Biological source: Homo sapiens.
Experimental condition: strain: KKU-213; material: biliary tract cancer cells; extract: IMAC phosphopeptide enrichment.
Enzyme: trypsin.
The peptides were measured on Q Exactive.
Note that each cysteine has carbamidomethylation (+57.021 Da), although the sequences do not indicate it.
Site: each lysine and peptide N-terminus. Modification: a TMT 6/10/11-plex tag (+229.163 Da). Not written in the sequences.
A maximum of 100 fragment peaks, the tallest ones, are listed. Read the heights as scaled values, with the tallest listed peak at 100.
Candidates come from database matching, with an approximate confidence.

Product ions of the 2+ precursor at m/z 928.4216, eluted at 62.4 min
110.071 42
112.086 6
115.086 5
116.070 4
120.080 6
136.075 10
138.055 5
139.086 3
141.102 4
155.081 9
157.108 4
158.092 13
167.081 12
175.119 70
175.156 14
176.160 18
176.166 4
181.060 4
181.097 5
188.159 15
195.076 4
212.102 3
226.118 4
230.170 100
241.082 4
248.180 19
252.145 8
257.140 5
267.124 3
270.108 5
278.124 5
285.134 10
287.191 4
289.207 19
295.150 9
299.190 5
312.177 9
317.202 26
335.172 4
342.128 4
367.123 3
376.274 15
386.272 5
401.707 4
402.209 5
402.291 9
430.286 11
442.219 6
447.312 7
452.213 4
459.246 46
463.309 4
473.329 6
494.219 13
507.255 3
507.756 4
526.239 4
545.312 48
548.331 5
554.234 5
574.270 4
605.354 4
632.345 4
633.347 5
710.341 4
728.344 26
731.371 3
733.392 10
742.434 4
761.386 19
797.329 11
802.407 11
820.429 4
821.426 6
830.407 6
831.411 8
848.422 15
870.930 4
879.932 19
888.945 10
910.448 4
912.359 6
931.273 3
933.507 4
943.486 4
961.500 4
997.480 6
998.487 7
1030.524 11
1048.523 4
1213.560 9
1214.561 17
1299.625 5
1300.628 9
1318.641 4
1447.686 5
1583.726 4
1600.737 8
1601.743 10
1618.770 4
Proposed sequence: SLDSESIS(ph)PGDFHR 0.99
Modifications: phosphorylation on S8
Molecular formula: C73[13C]4H120N20[15N]O30P
Mass error: -3.5 ppm
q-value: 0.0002
From protein: Rho GTPase-activating protein 29 (ARHGAP29, Q52LW3)
Protein positions: 552-565
Labelled peaks: immonium H 110.07; immonium R-NH3 112.09; immonium F 120.08; int(PG) 155.08; y1-H2O 157.11; y1-NH3 158.09; y1 175.12; cleaved tag 230.17; int(FH-CO) 257.14; int(PGD) 270.11; int(FH) 285.13; a1 289.21; y2-NH3 295.15; y2 312.18; b1 317.20; a2 402.29; b2 430.29; y3-NH3 442.22; y3 459.25; b3 545.31; int(PGDFH) 554.23; y4 574.27; b4 632.35; y6-H2O 710.34; y6 728.34; a5 733.39; b5 761.39; a6 820.43; b6-H2O 830.41; b6 848.42; y8-H3PO4 910.45; a7 933.51; b7-H2O 943.49; b7 961.50; y9-H3PO4 997.48; y9-H3PO4 isotope 998.49; b8-H3PO4 1030.52; y11-H3PO4 1213.56; b11-H3PO4 1299.63